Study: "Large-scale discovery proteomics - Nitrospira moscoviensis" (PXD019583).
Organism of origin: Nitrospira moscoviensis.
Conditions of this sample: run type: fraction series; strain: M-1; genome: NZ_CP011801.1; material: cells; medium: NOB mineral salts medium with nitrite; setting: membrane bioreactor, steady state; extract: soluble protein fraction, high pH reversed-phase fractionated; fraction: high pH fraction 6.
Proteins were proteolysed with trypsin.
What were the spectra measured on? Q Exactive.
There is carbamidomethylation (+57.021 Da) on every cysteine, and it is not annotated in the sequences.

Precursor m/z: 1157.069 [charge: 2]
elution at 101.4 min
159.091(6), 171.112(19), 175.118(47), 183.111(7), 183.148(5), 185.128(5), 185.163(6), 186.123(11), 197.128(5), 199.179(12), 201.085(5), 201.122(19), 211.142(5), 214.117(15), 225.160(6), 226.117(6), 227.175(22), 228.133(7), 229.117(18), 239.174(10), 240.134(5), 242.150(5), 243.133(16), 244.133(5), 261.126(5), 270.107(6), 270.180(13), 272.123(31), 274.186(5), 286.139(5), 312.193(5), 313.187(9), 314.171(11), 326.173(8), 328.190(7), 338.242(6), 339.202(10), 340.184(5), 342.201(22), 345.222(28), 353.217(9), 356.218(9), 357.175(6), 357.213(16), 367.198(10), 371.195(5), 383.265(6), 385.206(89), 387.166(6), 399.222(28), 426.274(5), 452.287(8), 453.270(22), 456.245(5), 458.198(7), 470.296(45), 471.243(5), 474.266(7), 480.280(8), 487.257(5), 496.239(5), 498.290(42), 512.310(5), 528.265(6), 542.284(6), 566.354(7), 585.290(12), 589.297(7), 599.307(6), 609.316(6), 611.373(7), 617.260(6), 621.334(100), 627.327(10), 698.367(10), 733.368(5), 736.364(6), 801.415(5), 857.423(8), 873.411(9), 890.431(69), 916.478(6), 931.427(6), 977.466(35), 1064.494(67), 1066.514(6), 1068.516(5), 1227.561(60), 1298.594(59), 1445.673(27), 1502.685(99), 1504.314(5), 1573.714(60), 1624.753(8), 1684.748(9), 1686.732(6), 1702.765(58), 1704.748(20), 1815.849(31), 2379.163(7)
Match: LGVDIIEAGFAYSSPGDFEAVR [99%]
Modifications: none; Elemental formula: C105H157N25O34; Calculated monoisotopic mass: 2312.1325 Da; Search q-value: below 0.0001; From protein: 2-isopropylmalate synthase (leuA, A0A0K2G8K3); Position in protein: 38-59; Protein's organism: Nitrospira moscoviensis; Measured neutral mass: 2312.123 Da; Residues the ladder does not order: L1-G2, P15-G16
Explained peaks:
  621.334 y(5)
  1502.685 y(14)
  385.206 b(4)
  890.431 y(8)
  1064.494 y(10)
  1573.714 y(15)
  1227.561 y(11)
  1298.594 y(12)
  1702.765 y(16)
  175.118 y(1)
  470.296 a(5)
  498.290 b(5)
  977.466 y(9)
  272.123 internal GVD
  1815.849 y(17)
  345.222 y(3)
  1445.673 y(13)
  342.201 internal DII
  227.175 internal II
  171.112 b(2)
  201.122 internal DI-CO
  229.117 internal DI
  243.133 internal IE
  357.213 a(4)
  270.180 b(3)
  199.179 internal II-CO
  314.171 internal IEA
  367.198 b(4)-H2O
  873.411 y(8)-NH3
  1684.748 y(16)-H2O
  356.218 internal IIE
  480.280 b(5)-H2O
  611.373 b(6)
  474.266 y(4)
  736.364 y(6)
  270.107 internal PGD
  274.186 y(2)
  201.085 internal EA
  471.243 internal DIIE